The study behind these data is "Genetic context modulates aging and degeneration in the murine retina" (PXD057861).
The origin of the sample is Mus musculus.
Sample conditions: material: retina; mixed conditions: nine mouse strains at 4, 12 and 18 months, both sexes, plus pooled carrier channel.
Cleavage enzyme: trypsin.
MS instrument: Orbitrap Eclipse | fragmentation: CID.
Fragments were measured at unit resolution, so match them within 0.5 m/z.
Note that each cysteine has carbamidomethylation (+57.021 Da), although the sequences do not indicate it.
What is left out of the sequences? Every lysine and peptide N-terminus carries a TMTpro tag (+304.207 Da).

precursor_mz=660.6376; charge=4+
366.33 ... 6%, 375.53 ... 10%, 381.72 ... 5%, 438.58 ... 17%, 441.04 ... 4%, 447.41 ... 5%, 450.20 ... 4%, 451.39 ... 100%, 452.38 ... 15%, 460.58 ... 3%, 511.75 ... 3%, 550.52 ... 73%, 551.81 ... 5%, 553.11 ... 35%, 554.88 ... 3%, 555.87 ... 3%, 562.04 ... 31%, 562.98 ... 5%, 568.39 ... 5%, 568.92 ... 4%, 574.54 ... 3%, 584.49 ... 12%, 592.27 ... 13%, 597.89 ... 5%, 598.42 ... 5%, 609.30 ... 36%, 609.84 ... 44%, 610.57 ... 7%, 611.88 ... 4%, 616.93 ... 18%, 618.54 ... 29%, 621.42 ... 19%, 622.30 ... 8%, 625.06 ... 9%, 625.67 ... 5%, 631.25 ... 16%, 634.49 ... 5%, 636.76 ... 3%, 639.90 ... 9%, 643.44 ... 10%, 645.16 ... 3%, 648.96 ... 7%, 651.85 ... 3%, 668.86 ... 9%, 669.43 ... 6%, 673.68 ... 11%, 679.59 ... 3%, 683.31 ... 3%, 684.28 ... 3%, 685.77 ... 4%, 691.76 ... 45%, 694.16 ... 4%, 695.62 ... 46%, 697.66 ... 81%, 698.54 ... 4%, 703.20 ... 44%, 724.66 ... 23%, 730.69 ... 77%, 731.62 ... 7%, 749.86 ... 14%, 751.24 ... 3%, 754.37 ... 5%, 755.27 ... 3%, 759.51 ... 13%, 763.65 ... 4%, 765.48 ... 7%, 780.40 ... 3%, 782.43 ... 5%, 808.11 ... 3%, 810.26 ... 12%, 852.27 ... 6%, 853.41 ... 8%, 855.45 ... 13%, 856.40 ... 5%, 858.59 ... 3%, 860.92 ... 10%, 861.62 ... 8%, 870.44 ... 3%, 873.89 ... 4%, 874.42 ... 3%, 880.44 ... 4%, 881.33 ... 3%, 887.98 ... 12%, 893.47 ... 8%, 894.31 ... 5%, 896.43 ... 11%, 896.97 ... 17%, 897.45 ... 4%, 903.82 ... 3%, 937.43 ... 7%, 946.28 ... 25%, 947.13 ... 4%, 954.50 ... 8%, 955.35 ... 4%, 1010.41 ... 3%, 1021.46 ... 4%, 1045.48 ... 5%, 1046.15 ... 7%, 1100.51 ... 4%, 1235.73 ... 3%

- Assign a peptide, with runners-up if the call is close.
  TSSVTLQTITAQNAAVQAVK
Confidence: 99%

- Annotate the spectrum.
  [(375.53, "y(4)(2+)"), (451.39, "y(1)"), (452.38, "y(1) iso1"), (550.52, "y(2)"), (553.11, "y(8)(2+)"), (562.04, "b(8)(2+)"), (616.93, "y(9)(2+)"), (618.54, "b(9)(2+)"), (621.42, "y(3)"), (622.30, "y(3) iso1"), (668.86, "b(10)(2+)"), (679.59, "b(4)"), (695.62, "b(11)-H2O(2+)"), (703.20, "y(11)(2+)"), (759.51, "y(12)(2+) or b(12)-H2O(2+)"), (780.40, "b(5)"), (810.26, "y(13)(2+)"), (860.92, "b(14)(2+)"), (893.47, "b(6)"), (894.31, "b(6) iso1"), (896.97, "b(15)(2+)"), (946.28, "b(16)(2+)"), (1235.73, "b(9)")]

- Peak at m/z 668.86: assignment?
  The peak at m/z 668.86 belongs to b(10)(2+), i.e. the first 10 residues (TSSVTLQTIT), charge 2+.